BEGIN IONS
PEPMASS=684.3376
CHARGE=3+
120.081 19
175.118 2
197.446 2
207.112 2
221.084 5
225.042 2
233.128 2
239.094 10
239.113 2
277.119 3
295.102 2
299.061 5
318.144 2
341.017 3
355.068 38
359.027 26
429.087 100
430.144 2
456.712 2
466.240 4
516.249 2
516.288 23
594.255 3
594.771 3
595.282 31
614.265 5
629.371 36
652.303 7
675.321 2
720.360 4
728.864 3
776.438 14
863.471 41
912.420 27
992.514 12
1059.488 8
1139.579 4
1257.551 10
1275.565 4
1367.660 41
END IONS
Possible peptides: {"THNLE[+57.0215]PYFESFINNLR": 0.35, "another sequence or form": 0.65}
Marked peaks:
mz,ion
863.471,y7
629.371,y5
912.420,b7
516.288,y4
120.081,immonium F
776.438,y6
992.514,y8
1257.551,b10-H2O
1059.488,b8
652.303,b5
466.240,b4
1275.565,b10
1139.579,y9
594.771,b9++
277.119,int. FE
594.255,int. E[+57.0215]PYF
239.113,b2
318.144,b5-NH3++
175.118,y1
456.712,b7++

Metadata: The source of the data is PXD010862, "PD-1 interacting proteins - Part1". Source organism: Mus musculus. Sample details: material: CD4+ effector T cells; extract: Strep-Tactin affinity purification of PD-1 complexes. The sample was digested using trypsin. Acquired on Orbitrap Fusion Lumos. Where isotope peaks gave a fragment's charge, it was converted to its singly charged m/z.